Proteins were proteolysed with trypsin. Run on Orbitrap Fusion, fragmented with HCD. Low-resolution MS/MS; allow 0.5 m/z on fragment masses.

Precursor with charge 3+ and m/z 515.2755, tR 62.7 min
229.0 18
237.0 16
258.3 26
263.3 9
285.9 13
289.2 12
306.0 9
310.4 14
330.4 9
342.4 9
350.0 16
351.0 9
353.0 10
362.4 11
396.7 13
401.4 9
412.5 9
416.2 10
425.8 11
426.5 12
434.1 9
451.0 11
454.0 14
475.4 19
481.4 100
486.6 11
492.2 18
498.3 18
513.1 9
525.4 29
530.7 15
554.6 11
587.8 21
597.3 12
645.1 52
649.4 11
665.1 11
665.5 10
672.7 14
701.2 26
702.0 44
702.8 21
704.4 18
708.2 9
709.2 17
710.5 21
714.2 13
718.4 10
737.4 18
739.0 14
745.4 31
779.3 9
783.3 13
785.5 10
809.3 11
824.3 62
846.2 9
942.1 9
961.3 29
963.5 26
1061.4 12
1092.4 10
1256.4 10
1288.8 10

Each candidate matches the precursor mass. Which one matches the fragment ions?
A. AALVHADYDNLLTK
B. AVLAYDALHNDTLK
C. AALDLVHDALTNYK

C fits best. Matching b and y ions: 6 for A, 2 for B and 14 for C.

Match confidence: 0.99
Peak assignments: y4 525.4; y4(2+) 263.3; y6 709.2; y7 824.3; y8 961.3; y8(2+) 481.4; y9(2+) 530.7; y11(2+) 645.1; y12(2+) 701.2; y13(2+) 737.4; b9(2+) 454.0